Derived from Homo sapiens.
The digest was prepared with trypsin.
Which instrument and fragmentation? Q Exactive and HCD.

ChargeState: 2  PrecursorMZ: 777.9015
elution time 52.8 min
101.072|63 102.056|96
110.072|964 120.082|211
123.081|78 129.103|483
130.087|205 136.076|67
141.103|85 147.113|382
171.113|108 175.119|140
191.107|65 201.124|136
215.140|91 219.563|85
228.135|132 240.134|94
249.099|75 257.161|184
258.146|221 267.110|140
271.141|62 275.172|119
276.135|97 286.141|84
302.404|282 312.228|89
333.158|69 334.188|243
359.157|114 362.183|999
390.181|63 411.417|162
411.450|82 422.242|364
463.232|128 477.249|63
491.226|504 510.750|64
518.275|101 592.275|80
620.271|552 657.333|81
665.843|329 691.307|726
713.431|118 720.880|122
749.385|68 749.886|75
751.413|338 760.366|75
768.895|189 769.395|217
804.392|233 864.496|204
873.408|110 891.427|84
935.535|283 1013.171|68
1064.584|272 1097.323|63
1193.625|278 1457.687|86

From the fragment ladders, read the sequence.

Given a precursor m/z of 777.9015 and a charge of 2+, the neutral mass equals 1553.788 Da.

y series, read from the C-terminus, beginning at water plus a proton (19.018):
y1 147.113: +128.095 = K
y2 275.172: +128.059 = Q
y3 422.242: +147.070 = F
y? 751.413: +329.171 = an open gap
y? 864.496: +113.083 = L/I
y? 935.535: +71.039 = A
y? 1064.584: +129.049 = E
y? 1193.625: +129.041 = E
From the last y ion up to MH+: 361.17 = an open gap

The b series is read from the N-terminus and starts from a proton (1.007):
b? 362.183: +361.176 = an open gap
b? 491.226: +129.043 = E
b? 620.271: +129.045 = E
b? 691.307: +71.036 = A
b? 804.392: +113.085 = L/I
b? 891.427: +87.035 = S

From b 891.427, y 422.242 and the neutral mass: 242.13 = a gap that could be E + L/I, or K + N

These steps get as far as <361.176>EEALS<242.13>FQK, leaving the gaps open. L is written for L/I.

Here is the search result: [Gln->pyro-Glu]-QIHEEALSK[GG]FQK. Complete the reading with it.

361.176 = [Gln->pyro-Glu]-QIH (calculated 361.175)
242.13 = K[GG] (calculated 242.138)
Its calculated mass is 1553.784 Da, and the precursor gives 1553.788.

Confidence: secure, 99%
Annotation: immonium Q = 101.072, immonium E = 102.056, immonium H = 110.072, immonium F = 120.082, y1-H2O = 129.103, y1-NH3 = 130.087, y1 = 147.113, internal-LS = 201.124, internal-HE-H2O = 249.099, y2-H2O = 257.161, y2-NH3 = 258.146, internal-HE = 267.110, y2 = 275.172, internal-FQ = 276.135, a3 = 334.188, b3 = 362.183, y3 = 422.242, a4 = 463.232, internal-SK[GG]F = 477.249, b4 = 491.226, internal-K[GG]FQ = 518.275, a5 = 592.275, b5 = 620.271, y10-NH3++ = 657.333, y10++ = 665.843, b6 = 691.307, y5 = 751.413, prec-H2O++ = 768.895, prec-NH3++ = 769.395, b7 = 804.392, y6 = 864.496, b8-H2O = 873.408, b8 = 891.427, y7 = 935.535, y8 = 1064.584, y9 = 1193.625